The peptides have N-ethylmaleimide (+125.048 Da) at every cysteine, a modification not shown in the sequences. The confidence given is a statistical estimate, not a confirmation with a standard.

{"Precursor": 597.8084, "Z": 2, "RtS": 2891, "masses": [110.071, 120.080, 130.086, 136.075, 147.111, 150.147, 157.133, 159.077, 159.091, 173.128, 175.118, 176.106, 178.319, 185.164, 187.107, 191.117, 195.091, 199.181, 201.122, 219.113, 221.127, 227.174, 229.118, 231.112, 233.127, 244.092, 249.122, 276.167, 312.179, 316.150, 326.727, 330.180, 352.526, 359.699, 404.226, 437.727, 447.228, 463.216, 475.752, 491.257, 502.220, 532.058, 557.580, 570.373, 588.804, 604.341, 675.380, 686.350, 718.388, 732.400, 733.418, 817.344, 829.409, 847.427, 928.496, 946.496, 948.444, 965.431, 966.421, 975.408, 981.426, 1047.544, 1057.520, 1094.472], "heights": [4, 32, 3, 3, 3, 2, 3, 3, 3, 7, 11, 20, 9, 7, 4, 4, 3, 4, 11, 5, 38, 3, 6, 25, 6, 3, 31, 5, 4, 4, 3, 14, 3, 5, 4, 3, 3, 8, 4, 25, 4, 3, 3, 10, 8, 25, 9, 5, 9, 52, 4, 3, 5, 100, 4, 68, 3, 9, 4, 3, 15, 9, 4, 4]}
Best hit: FTVDGALSQTR, 99%
Calculated mass: 1193.6041 Da; Bonds covered: 10 of 10; Neutral mass: 1193.602 Da
Explained peaks:
immonium F	120.08
internal-TV-CO	173.13
y1	175.12
internal-TV	201.12
a2	221.13
b2-H2O	231.11
internal-DGA	244.09
b2	249.12
y2	276.17
internal-TVD	316.15
b3-H2O	330.18
y3	404.23
b4	463.22
y4	491.26
precursor-H2O++	588.80
y5	604.34
y6	675.38
b7-H2O	686.35
y7	732.40
y8-H2O	829.41
y8	847.43
y9	946.50
y10	1047.54

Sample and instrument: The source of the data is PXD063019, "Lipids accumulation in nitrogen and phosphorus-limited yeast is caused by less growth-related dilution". The study's record names Yarrowia lipolytica and Rhodotorula toruloides. Sample conditions: strain: IFO0880; material: cells; method: label-free data-dependent acquisition, Orbitrap Fusion Lumos. Digest: trypsin. MS2 fragmentation method: HCD.